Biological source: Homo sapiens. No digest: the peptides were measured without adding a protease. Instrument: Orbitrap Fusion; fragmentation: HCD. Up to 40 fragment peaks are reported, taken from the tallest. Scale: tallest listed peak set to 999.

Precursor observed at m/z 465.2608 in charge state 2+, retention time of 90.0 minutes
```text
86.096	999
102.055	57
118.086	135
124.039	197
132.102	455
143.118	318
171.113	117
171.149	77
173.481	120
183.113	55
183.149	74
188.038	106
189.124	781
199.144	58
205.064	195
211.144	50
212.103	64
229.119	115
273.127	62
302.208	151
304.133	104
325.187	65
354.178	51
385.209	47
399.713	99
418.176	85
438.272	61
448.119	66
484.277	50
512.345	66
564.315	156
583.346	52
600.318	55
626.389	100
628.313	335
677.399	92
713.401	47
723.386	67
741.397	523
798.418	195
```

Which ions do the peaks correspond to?
y1 132.102
y2 189.124
y3 302.208
y5 512.345
y7 626.389
b2 205.064
b3 304.133
b5 418.176
b7 628.313
b8 741.397
b9 798.418
y2-H2O 171.113
b5-CH4SO 354.178
b7-CH4SO 564.315
b8-CH4SO 677.399
b8-H2O 723.386
a7 600.318
a8 713.401
int PL-CO 183.149
int PL 211.144
int GGP 212.103
int GGPL 325.187
imm L/I 86.096

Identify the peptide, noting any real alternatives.
- GM[Oxidation]VGGPLLGL | near certain, 99%

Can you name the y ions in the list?
y1, y2, y3, y5 and y7.

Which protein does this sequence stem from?
Sodium-dependent multivitamin transporter (SLC5A6, Q9Y289), residues 432 to 441.

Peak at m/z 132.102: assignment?
m/z 132.102 corresponds to y1, i.e. the last residue (L), charge 1+.